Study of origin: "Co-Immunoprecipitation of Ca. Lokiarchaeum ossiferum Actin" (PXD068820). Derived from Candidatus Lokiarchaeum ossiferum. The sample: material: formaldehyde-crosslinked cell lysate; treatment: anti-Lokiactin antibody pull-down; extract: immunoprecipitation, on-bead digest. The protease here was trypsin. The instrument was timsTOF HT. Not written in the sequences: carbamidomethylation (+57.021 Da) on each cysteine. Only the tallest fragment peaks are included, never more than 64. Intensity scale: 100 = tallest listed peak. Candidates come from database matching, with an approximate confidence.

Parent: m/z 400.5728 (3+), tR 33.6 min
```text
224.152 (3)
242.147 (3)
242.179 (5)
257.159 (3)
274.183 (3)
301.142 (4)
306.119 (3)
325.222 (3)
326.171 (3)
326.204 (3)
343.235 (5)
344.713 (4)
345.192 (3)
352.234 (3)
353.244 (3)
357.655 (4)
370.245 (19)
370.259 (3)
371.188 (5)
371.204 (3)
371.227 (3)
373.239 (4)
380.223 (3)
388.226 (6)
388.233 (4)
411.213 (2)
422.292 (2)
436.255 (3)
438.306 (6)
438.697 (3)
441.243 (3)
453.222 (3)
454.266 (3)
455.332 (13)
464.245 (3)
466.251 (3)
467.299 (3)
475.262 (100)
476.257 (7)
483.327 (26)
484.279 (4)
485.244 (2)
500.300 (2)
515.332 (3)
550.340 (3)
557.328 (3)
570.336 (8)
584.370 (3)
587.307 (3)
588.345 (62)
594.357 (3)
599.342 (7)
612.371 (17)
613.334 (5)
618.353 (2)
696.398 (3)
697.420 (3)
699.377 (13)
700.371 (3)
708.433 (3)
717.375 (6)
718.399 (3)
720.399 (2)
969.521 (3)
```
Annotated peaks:
274.183	y(2) +VR
388.233	y(3) +N
475.262	y(4) +S
588.345	y(5) +I
370.245	b(3) +KIQ
483.327	b(4) +I
612.371	b(5) +E
257.159	y(2)-NH3
371.204	y(3)-NH3
570.336	y(5)-H2O
699.377	y(6)-H2O
700.371	y(6)-NH3
352.234	b(3)-H2O
594.357	b(5)-H2O
708.433	b(6)-NH3
455.332	a(4)
242.147	internal IQ
484.279	internal IQIE
What it could be:
- KIQIEISNVR - 99%
PTMs: none; Error: -5.7 ppm; Explained intensity: 65%; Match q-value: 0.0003; Protein's organism: Candidatus Lokiarchaeum